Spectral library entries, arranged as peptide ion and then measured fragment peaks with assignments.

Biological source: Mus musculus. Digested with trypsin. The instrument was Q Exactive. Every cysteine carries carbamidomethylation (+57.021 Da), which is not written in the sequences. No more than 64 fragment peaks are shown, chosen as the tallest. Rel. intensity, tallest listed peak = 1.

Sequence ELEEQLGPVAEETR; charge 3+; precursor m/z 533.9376
74.061 0.04 "imm(T)"
84.046 0.19 "imm(E-H2O)"
84.082 0.13
86.098 1.00 "imm(L/I)"
87.057 0.03
89.072 0.04
96.785 0.03
101.072 0.11 "imm(Q)"
102.056 0.21 "a1+"
110.072 0.13
115.088 0.04
120.082 0.15
127.088 0.14 "internal GP-CO"
129.067 0.06
129.103 0.19
130.087 0.04
136.077 0.22
141.067 0.03
143.119 0.06
147.114 0.04
155.083 0.11 "internal GP"
158.094 0.06 "y1-NH3+"
169.135 0.15 "internal PV-CO"
173.093 0.03 "internal AE-CO"
173.130 0.05
175.120 0.14 "y1+"
185.094 0.03
185.166 0.03
186.125 0.02
197.130 0.15 "internal PV"
200.105 0.04
201.088 0.02 "internal AE"
212.104 0.05
215.140 0.08 "a2+"
223.109 0.03
225.124 0.04 "b2-H2O+"
226.157 0.04
229.119 0.03
240.099 0.07 "internal EQ-H2O"
241.083 0.06 "internal EE-H2O"
243.099 0.04
243.135 0.05 "b2+"
254.150 0.03 "internal GPV"
258.110 0.06 "internal EQ"
259.094 0.06 "internal EE"
259.141 0.03 "y2-NH3+"
264.147 0.03
276.168 0.18 "y2+"
292.142 0.03
325.190 0.04 "internal GPVA"
351.132 0.03
354.167 0.04 "b3-H2O+"
369.142 0.08 "internal EEQ-H2O"
387.152 0.03 "internal EEQ"
401.210 0.04 "y7++"
405.210 0.05 "y3+"
483.213 0.03 "b4-H2O+"
521.265 0.03
605.294 0.25 "y5+"
659.377 0.04
692.352 0.05
704.361 0.08 "y6+"
801.412 0.08 "y7+"
858.434 0.03 "y8+"
Conf.: 99%